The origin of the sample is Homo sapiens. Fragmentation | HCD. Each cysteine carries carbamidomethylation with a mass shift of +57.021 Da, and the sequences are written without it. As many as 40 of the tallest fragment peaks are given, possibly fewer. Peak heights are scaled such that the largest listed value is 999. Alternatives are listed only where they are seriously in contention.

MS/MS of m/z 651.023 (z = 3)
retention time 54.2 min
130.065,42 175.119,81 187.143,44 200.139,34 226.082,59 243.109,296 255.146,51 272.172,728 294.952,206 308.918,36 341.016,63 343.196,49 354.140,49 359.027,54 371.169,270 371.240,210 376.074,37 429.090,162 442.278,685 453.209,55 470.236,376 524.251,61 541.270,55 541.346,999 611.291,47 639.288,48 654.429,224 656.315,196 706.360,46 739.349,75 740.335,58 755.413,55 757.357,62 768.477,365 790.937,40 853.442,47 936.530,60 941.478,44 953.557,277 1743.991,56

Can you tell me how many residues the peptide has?
Peptide length = 17 residues.

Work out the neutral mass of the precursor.
Neutral mass: 1950.047 Da; formula: (m/z − 1.00728) × 3.

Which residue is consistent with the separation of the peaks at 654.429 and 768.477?
A difference of 114.048 is observed; it matches asparagine (N), residue mass 114.043.

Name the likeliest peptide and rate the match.
NQQVWTLQGQNLVAVPR
Estimated confidence: 99%
Other contenders: none

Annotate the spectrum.
y1+ 175.119
b2-NH3+ 226.082
b2+ 243.109
y2-NH3+ 255.146
y2+ 272.172
internal-TLQ 343.196
b3-NH3+ 354.140
b3+ 371.169
y3+ 371.240
y4+ 442.278
b4-NH3+ 453.209
b4+ 470.236
y5+ 541.346
b5-NH3+ 639.288
y6+ 654.429
b5+ 656.315
b6-H2O+ 739.349
b6-NH3+ 740.335
b6+ 757.357
y7+ 768.477
y9-NH3+ 936.530
y9+ 953.557

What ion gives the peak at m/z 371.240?
m/z 371.240 is identified as y3+, representing the last 3 residues (VPR), charge 1+.

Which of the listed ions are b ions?
b2, b3, b4, b5 and b6.

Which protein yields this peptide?
Interleukin-36 gamma (IL36G, Q9NZH8), residues 31 to 47.